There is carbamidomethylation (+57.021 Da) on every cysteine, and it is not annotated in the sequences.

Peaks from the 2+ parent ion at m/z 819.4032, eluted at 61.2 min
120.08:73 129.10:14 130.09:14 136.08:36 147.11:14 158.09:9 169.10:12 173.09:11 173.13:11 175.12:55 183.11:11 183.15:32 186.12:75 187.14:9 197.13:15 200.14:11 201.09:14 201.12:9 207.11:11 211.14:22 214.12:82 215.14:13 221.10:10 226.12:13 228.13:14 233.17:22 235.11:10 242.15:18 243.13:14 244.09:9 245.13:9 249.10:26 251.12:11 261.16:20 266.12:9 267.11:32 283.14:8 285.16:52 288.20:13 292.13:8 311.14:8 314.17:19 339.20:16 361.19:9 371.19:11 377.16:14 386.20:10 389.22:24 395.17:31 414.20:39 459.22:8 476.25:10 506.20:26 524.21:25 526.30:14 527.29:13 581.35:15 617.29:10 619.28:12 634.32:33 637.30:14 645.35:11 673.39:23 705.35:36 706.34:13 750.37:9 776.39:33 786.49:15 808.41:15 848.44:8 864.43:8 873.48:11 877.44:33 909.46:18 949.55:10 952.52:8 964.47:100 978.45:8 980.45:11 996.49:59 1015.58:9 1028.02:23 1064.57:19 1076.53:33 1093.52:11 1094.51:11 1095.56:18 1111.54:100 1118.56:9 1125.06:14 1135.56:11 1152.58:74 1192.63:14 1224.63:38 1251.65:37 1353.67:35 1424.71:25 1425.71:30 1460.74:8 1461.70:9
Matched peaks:
imm(F)	120.08
y1-NH3	158.09
int(TA)	173.09
y1	175.12
a2	186.12
int(AE)	201.09
int(FS-CO)	207.11
b2	214.12
int(EL-CO)	215.14
int(LF-CO)	233.17
int(FS)	235.11
int(EL)	243.13
int(LF)	261.16
b3	285.16
int(AEL)	314.17
a4	386.20
b4	414.20
y4-NH3	459.22
y4	476.25
b5	527.29
y6-NH3	617.29
y6	634.32
y7	705.35
y8	776.39
y9	877.44
y10	964.47
y11-H2O	1093.52
y11-NH3	1094.51
y11	1111.54
y12	1224.63
y13	1353.67
y14	1424.71
y14 isotope	1425.71
Best candidate: NVAELFSTAASAATER (confidence 0.90)
Modifications: none
Molecular formula: C69H112N20O26
Calculated monoisotopic mass: 1636.8057 Da
Error: -8.4 ppm
Share of listed intensity explained: 49%
Backbone bonds with an ion: 11 of 15
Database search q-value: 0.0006
Measured neutral mass: 1636.792 Da

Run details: Digested with trypsin. Note that fragmentation was by HCD.